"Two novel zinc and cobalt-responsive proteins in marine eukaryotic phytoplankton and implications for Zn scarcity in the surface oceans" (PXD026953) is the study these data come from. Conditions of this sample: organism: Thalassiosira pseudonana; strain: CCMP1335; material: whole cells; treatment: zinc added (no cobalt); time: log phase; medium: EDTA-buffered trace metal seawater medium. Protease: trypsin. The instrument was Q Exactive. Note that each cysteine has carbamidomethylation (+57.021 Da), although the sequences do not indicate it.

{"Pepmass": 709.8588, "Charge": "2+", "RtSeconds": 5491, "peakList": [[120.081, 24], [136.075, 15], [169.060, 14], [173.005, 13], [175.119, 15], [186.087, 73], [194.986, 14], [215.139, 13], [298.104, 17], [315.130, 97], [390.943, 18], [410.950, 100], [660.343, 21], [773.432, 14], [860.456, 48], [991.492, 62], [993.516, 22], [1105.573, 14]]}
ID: GQEIMSINGTNVR (0.99)
PTMs: none | Monoisotopic mass: 1417.6984 Da | Backbone bonds with an ion: 7 of 12 | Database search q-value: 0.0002 | From protein: PDZ domain-containing protein (THAPSDRAFT_21595, B8BWS4) | Measured neutral mass: 1417.703 Da
Fragment annotation: 169.060 = b2-17, 175.119 = y1, 186.087 = b2, 298.104 = b3-17, 315.130 = b3, 660.343 = y6, 773.432 = y7, 860.456 = y8, 991.492 = y9